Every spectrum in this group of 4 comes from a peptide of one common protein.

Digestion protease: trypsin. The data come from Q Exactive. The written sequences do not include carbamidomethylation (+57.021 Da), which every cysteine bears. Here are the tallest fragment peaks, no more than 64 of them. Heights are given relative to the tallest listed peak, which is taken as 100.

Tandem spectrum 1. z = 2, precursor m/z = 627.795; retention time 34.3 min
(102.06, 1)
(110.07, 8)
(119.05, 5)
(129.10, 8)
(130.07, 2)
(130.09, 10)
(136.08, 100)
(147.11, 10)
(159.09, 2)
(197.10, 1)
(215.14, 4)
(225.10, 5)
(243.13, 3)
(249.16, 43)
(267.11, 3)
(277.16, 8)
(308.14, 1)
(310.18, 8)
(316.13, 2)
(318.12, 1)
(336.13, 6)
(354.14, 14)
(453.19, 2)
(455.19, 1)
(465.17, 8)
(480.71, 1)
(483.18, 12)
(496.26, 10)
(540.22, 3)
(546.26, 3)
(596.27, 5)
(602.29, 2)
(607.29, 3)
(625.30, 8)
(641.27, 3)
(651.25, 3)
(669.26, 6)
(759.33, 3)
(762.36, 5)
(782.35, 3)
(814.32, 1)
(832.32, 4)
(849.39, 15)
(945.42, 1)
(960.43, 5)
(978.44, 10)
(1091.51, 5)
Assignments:
147.11: y1 +K
310.18: y2 +Y
496.26: y3 +W
625.30: y4 +E
762.36: y5 +H
849.39: y6 +S
978.44: y7 +E
1091.51: y8 +L
546.26: y8²⁺
277.16: b2 +YL
759.33: b6
945.42: b7 +W
129.10: y1-H2O
130.09: y1-NH3
607.29: y4-H2O
960.43: y7-H2O
480.71: y7-H2O²⁺
249.16: a2
197.10: SH-CO internal
215.14: LE-CO internal
225.10: SH internal
243.13: LE internal
267.11: HE internal
316.13: EW internal
336.13: ESH-H2O internal
354.14: ESH internal
453.19: HEW internal
483.18: ESHE internal
540.22: SHEW internal
102.06: imm(E)
110.07: imm(H)
136.08: imm(Y)
159.09: imm(W)
Candidates, best first:
1) YLESHEWYK (prob. 99%)

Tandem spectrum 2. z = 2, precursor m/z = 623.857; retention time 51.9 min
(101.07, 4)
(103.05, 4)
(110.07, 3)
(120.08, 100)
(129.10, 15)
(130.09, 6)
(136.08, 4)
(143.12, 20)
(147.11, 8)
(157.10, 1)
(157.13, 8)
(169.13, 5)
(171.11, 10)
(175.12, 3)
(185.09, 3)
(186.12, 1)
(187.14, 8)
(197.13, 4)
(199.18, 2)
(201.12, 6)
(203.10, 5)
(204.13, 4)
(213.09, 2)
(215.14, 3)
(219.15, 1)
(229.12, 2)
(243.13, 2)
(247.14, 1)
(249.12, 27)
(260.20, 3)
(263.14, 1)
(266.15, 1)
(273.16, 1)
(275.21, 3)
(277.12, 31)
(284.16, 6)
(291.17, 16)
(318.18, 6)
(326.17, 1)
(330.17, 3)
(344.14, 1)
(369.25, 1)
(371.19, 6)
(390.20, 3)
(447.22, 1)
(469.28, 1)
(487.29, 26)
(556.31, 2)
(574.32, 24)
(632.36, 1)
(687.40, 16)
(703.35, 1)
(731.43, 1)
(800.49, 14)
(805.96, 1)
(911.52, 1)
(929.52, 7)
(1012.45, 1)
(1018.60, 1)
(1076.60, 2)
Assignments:
147.11: y1 +K
204.13: y2 +G
291.17: y3 +S
487.29: y5 +PV
574.32: y6 +S
687.40: y7 +I
800.49: y8 +I
929.52: y9 +E
1076.60: y10 +F
171.11: b2 +AV
318.18: b3 +F
447.22: b4 +E
129.10: y1-H2O
130.09: y1-NH3
186.12: y2-H2O
273.16: y3-H2O
469.28: y5-H2O
556.31: y6-H2O
911.52: y9-H2O
143.12: a2
157.10: SP-CO internal
169.13: PV-CO internal
185.09: SP internal
197.13: PV internal
201.12: IS internal
215.14: EI-CO internal
219.15: VF-CO internal
243.13: EI internal
247.14: VF internal
249.12: FE-CO internal
266.15: SPV-H2O internal
277.12: FE internal
284.16: SPV internal
371.19: SPVS internal
390.20: FEI internal
120.08: imm(F)
Candidates, best first:
1) AVFEIISPVSGK (prob. 99%)

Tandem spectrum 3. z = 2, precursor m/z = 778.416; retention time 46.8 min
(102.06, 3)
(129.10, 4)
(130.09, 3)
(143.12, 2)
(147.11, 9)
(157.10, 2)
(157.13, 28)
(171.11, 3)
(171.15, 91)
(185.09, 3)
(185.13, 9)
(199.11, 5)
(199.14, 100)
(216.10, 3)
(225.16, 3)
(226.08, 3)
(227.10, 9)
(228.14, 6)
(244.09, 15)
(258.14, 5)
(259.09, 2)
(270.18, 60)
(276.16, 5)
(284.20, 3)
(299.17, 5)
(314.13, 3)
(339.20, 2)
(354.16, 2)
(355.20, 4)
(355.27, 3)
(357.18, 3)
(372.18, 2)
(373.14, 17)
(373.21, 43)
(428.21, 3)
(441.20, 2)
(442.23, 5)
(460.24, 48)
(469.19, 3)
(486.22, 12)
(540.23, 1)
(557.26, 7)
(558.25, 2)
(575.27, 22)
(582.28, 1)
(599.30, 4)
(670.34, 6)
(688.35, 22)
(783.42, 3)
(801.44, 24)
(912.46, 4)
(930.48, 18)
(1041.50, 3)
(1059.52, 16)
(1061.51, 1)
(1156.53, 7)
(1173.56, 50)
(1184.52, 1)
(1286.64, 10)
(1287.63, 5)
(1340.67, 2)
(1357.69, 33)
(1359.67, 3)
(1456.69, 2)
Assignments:
147.11: y1 +K
276.16: y2 +E
373.21: y3 +P
460.24: y4 +S
575.27: y5 +D
688.35: y6 +L
801.44: y7 +L
930.48: y8 +E
1059.52: y9 +E
1173.56: y10 +N
1286.64: y11 +I
1357.69: y12 +A
199.14: b2 +VV
270.18: b3 +A
129.10: y1-H2O
130.09: y1-NH3
258.14: y2-H2O
355.20: y3-H2O
442.23: y4-H2O
557.26: y5-H2O
670.34: y6-H2O
783.42: y7-H2O
912.46: y8-H2O
1156.53: y10-NH3
1340.67: y12-NH3
171.15: a2
143.12: VA-CO internal
157.10: SP-CO internal
157.13: AI-CO internal
171.11: VA internal
185.09: SP internal
185.13: AI internal
199.11: PE-CO internal
216.10: NE-CO internal
226.08: NE-H2O internal
227.10: PE internal
228.14: IN internal
244.09: NE internal
259.09: EE internal
284.20: VAI internal
299.17: AIN internal
314.13: SPE internal
357.18: INE internal
372.18: EEL internal
373.14: NEE internal
428.21: AINE internal
486.22: INEE internal
102.06: imm(E)
Candidates, best first:
1) VVAINEELLDSPEK (prob. 99%)

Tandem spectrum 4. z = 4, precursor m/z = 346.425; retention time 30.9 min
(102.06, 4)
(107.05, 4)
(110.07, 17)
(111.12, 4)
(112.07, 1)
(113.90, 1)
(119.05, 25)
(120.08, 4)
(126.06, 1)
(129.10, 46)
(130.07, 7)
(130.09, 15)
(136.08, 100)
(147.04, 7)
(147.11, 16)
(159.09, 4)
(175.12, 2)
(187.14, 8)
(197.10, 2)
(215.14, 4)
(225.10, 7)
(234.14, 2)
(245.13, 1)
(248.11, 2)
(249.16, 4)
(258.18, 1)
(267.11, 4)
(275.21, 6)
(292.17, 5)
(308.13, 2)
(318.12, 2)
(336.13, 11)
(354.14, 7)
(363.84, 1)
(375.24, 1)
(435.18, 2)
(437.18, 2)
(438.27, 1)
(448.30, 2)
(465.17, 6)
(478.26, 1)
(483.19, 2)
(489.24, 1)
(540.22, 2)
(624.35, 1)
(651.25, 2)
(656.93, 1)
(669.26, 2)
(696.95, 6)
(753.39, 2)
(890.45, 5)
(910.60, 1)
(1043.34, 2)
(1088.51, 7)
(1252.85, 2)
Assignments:
147.11: y1 +K
275.21: y2 +K
438.27: y3 +Y
624.35: y4 +W
753.39: y5 +E
890.45: y6 +H
489.24: y7²⁺ +S
129.10: y1-H2O
130.09: y1-NH3
258.18: y2-NH3
1088.51: y8-H2O
249.16: a2
197.10: SH-CO internal
225.10: SH internal
267.11: HE internal
292.17: YK internal
336.13: ESH-H2O internal
354.14: ESH internal
540.22: SHEW internal
102.06: imm(E)
110.07: imm(H)
136.08: imm(Y)
159.09: imm(W)
Candidates, best first:
1) YLESHEWYKK (prob. 99%)

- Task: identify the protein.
  Glycine cleavage system H protein (gcvH, S6A8S1, Treponema pedis).

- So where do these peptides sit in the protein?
  YLESHEWYK (9-17), YLESHEWYKK (9-18), AVFEIISPVSGK (64-75), VVAINEELLDSPEK (76-89).

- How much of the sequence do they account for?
  Coverage: 36 of 122 residues, 30%.